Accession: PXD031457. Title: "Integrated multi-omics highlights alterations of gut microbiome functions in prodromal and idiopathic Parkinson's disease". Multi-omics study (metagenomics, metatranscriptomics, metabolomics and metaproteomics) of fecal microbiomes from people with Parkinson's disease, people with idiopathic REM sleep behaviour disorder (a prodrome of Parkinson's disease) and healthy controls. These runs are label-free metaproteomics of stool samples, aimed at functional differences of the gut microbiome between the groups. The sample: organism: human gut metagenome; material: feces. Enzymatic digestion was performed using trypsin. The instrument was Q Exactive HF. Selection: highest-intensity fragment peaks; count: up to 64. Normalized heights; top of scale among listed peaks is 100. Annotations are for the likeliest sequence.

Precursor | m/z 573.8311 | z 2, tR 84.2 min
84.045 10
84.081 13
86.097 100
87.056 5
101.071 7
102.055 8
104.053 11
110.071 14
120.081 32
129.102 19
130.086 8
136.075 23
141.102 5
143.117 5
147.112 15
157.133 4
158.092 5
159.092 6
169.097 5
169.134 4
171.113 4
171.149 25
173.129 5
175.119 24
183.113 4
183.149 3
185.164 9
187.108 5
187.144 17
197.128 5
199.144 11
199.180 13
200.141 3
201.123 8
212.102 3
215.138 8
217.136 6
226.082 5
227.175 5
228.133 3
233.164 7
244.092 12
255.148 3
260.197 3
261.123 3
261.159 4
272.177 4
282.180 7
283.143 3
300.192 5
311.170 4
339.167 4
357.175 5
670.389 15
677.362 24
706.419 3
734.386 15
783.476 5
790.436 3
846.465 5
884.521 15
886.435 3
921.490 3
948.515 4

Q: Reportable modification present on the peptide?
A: Yes, modified as follows: oxidation on M8.

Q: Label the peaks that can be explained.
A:
- imm. E-H2O, 84.045
- imm. L/I, 86.097
- imm. E, 102.055
- imm. M, 104.053
- y1-NH3, 158.092
- a2, 171.149
- y1, 175.119
- b2, 199.144
- b3-H2O, 282.180
- b3, 300.192
- y6-CH4SO, 670.389
- y5, 677.362
- y6, 734.386
- y7-CH4SO, 783.476
- y8-CH4SO, 884.521
- y8, 948.515

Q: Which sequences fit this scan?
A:
- VVTLGEIM[Oxidation]LR, probability 98%

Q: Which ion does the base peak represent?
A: The signal at m/z 86.097 is annotated imm. L/I: the immonium ion of leucine or isoleucine.

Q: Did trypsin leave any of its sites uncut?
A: No, none.